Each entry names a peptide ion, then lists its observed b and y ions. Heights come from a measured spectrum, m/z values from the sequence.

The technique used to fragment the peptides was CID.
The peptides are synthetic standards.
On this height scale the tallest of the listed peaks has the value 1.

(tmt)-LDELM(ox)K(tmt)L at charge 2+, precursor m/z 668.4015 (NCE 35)
458.281 : 0.04 "b(2)+", 587.324 : 0.02 "b(3)+", 602.854 : 0.01 "b(6)++", 636.395 : 1.00 "y(3)+", 878.522 : 0.02 "y(5)+"

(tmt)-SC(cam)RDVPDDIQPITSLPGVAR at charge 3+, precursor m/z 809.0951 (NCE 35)
317.202 : 0.02 "b(1)+", 345.224 : 0.02 "y(3)+", 374.684 : 0.26 "b(4)++", 402.246 : 0.01 "y(4)+", 424.218 : 0.04 "b(5)++",
472.745 : 0.04 "b(6)++", 477.233 : 0.02 "b(2)+", 499.299 : 0.17 "y(5)+", 505.803 : 0.04 "y(10)++", 530.258 : 0.57 "b(7)++",
587.772 : 1.00 "b(8)++", 612.383 : 0.06 "y(6)+", 633.334 : 0.02 "b(3)+", 644.314 : 0.17 "b(9)++", 699.415 : 0.19 "y(7)+",
708.343 : 0.69 "b(10)++", 741.402 : 0.01 "y(14)++", 748.361 : 0.12 "b(4)+", 756.869 : 0.10 "b(11)++", 789.928 : 0.03 "y(15)++",
800.462 : 0.16 "y(8)+", 813.411 : 0.03 "b(12)++", 839.462 : 0.02 "y(16)++", 847.429 : 0.06 "b(5)+", 863.935 : 0.06 "b(13)++",
896.976 : 0.01 "y(17)++", 907.451 : 0.05 "b(14)++", 913.547 : 0.08 "y(9)+", 963.993 : 0.05 "b(15)++", 1010.599 : 0.88 "y(10)+",
1012.520 : 0.06 "b(16)++", 1041.030 : 0.02 "b(17)++", 1055.042 : 0.02 "y(19)++", 1059.509 : 0.04 "b(7)+", 1090.565 : 0.03 "b(18)++",
1126.083 : 0.05 "b(19)++", 1138.658 : 0.07 "y(11)+", 1174.536 : 0.08 "b(8)+", 1251.742 : 0.35 "y(12)+", 1287.620 : 0.08 "b(9)+",
1366.769 : 0.12 "y(13)+", 1415.679 : 0.12 "b(10)+", 1578.849 : 0.01 "y(15)+", 1677.917 : 0.04 "y(16)+"

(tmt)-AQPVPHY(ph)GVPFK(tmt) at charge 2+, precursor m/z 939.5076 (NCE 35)
301.207 : 0.08 "b(1)+", 376.276 : 0.31 "y(1)+", 429.266 : 0.43 "b(2)+", 430.253 : 0.12 "b(6)++", 510.262 : 0.01 "y(6)++",
523.344 : 0.03 "y(2)+", 526.319 : 0.12 "b(3)+", 580.279 : 0.01 "b(8)++", 620.397 : 0.88 "y(3)+", 625.387 : 1.00 "b(4)+",
627.318 : 0.07 "y(8)++", 676.852 : 0.03 "y(9)++", 678.339 : 0.05 "b(10)++", 719.465 : 0.05 "y(4)+", 722.440 : 0.04 "b(5)+",
725.378 : 0.10 "y(10)++", 751.873 : 0.02 "b(11)++", 776.487 : 0.12 "y(5)+", 789.408 : 0.02 "y(11)++", 859.499 : 0.28 "b(6)+",
1019.516 : 0.11 "y(6)+", 1102.528 : 0.05 "b(7)+", 1156.575 : 0.14 "y(7)+", 1159.550 : 0.04 "b(8)+", 1253.628 : 0.83 "y(8)+",
1258.618 : 0.46 "b(9)+", 1352.697 : 0.13 "y(9)+", 1449.749 : 0.29 "y(10)+", 1502.740 : 0.11 "b(11)+"

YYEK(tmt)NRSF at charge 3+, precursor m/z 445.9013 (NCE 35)
166.086 : 0.04 "y(1)+", 253.118 : 0.04 "y(2)+", 327.134 : 0.20 "b(2)+", 407.221 : 0.16 "b(4)++", 409.219 : 0.05 "y(3)+",
440.764 : 0.18 "y(5)++", 456.177 : 0.02 "b(3)+", 464.242 : 0.01 "b(5)++", 505.285 : 1.00 "y(6)++", 523.262 : 0.11 "y(4)+",
542.293 : 0.10 "b(6)++", 585.809 : 0.17 "b(7)++", 586.817 : 0.44 "y(7)++"

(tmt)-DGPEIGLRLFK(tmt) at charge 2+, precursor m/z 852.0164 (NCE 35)
345.197 : 0.03 "b(1)+", 376.276 : 0.02 "y(1)+", 523.344 : 0.01 "y(2)+", 538.363 : 0.03 "y(7)++", 628.314 : 0.03 "b(4)+",
636.428 : 0.02 "y(3)+", 651.411 : 0.01 "y(9)++", 679.922 : 1.00 "y(10)++", 741.398 : 0.01 "b(5)+", 962.635 : 0.03 "y(6)+",
1075.719 : 0.03 "y(7)+", 1204.761 : 0.01 "y(8)+", 1327.757 : 0.01 "b(10)+", 1358.836 : 0.05 "y(10)+"

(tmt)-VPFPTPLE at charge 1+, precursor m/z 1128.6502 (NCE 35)
329.239 : 0.05 "b(1)+", 358.197 : 0.13 "y(3)+", 426.291 : 0.02 "b(2)+", 459.245 : 0.02 "y(4)+", 556.298 : 0.33 "y(5)+",
573.360 : 0.25 "b(3)+", 703.366 : 0.06 "y(6)+", 771.460 : 0.30 "b(5)+", 800.419 : 1.00 "y(7)+", 981.597 : 0.18 "b(7)+"

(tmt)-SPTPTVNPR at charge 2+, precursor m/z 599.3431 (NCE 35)
175.119 : 0.03 "y(1)+", 272.172 : 0.10 "y(2)+", 317.202 : 0.46 "b(1)+", 342.195 : 0.01 "y(6)++", 386.215 : 0.03 "y(3)+",
485.283 : 0.03 "y(4)+", 515.303 : 0.14 "b(3)+", 586.331 : 0.02 "y(5)+", 683.383 : 0.16 "y(6)+", 713.403 : 0.07 "b(5)+",
784.431 : 0.07 "y(7)+", 812.472 : 0.15 "b(6)+", 881.484 : 1.00 "y(8)+", 926.514 : 0.32 "b(7)+", 1023.567 : 0.03 "b(8)+"

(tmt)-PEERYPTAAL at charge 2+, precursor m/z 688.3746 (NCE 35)
203.139 : 0.01 "y(2)+", 452.740 : 0.10 "b(5)++", 456.266 : 0.57 "b(2)+", 472.277 : 0.12 "y(5)+", 501.266 : 0.05 "b(6)++",
551.790 : 0.26 "b(7)++", 585.308 : 0.28 "b(3)+", 587.309 : 0.76 "b(8)++", 622.827 : 1.00 "b(9)++", 635.340 : 0.14 "y(6)+",
741.409 : 0.14 "b(4)+", 791.441 : 0.29 "y(7)+", 904.473 : 0.11 "b(5)+", 920.484 : 0.64 "y(8)+", 1049.526 : 0.05 "y(9)+",
1102.573 : 0.04 "b(7)+", 1173.610 : 0.05 "b(8)+", 1244.647 : 0.03 "b(9)+"

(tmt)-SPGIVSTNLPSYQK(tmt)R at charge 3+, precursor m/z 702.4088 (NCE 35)
317.202 : 0.17 "b(1)+", 412.253 : 0.01 "y(4)++", 471.276 : 0.06 "b(3)+", 504.295 : 0.14 "y(6)++", 532.377 : 0.02 "y(2)+",
560.837 : 0.07 "y(7)++", 584.361 : 0.25 "b(4)+", 617.859 : 0.02 "y(8)++", 660.435 : 0.16 "y(3)+", 668.383 : 0.06 "y(9)++",
683.429 : 0.17 "b(5)+", 711.899 : 0.10 "y(10)++", 761.433 : 0.08 "y(11)++", 770.461 : 0.06 "b(6)+", 817.975 : 0.04 "y(12)++",
823.499 : 0.03 "y(4)+", 846.486 : 0.06 "y(13)++", 871.509 : 0.03 "b(7)+", 895.012 : 1.00 "y(14)++", 910.531 : 0.03 "y(5)+",
966.054 : 0.16 "b(14)++", 985.552 : 0.13 "b(8)+", 1007.584 : 0.39 "y(6)+", 1098.636 : 0.08 "b(9)+", 1120.668 : 0.03 "y(7)+",
1234.711 : 0.02 "y(8)+", 1335.758 : 0.01 "y(9)+", 1422.790 : 0.03 "y(10)+", 1521.859 : 0.01 "y(11)+", 1634.943 : 0.01 "y(12)+"

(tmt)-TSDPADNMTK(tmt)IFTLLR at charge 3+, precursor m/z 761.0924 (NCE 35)
331.218 : 0.01 "b(1)+", 418.250 : 0.02 "b(2)+", 502.335 : 0.01 "y(4)+", 533.277 : 0.46 "b(3)+", 560.376 : 0.01 "y(7)++",
610.900 : 0.01 "y(8)++", 649.403 : 0.02 "y(5)+", 676.420 : 0.02 "y(9)++", 701.367 : 0.02 "b(5)+", 733.442 : 0.55 "y(10)++",
790.955 : 0.02 "y(11)++", 816.394 : 0.16 "b(6)+", 816.937 : 0.07 "b(11)++", 875.000 : 1.00 "y(13)++", 890.471 : 0.03 "b(12)++",
930.437 : 0.02 "b(7)+", 932.514 : 0.04 "y(14)++", 940.995 : 0.04 "b(13)++", 976.030 : 0.04 "y(15)++", 997.537 : 0.04 "b(14)++",
1054.079 : 0.05 "b(15)++", 1119.745 : 0.01 "y(7)+"